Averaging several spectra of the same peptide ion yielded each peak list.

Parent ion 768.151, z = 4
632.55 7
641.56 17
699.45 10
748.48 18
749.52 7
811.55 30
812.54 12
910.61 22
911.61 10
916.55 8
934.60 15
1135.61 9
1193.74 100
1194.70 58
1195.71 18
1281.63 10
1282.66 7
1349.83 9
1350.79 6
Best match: KGGAFTGEVSAEM[Oxidation]LVNLGVPWVILGHSER
Match confidence: probable
Not ruled out: none
PTMs: oxidation on M13
Intensity explained: 90%
Backbone bonds with an ion: 7 of 28
Protein: Triosephosphate isomerase, cytosolic (P12863)
Residues: 71-99
Species: Zea mays
Explained peaks: y_7 811.55, y_8 910.61, y_10 1193.74, y_12 1349.83, b_8 748.48, b_10 934.60, b_13 1281.63, b_13²⁺ 641.56, b_10-H2O 916.55, b_13-H2O²⁺ 632.55, b_8 isotope 749.52, y_7 isotope 812.54, y_8 isotope 911.61, y_10 isotope 1194.70, b_13 isotope 1282.66, y_12 isotope 1350.79

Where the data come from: Sample from Zea mays. The data were collected using HCD fragmentation. Low-resolution MS/MS; allow 0.5 m/z on fragment masses.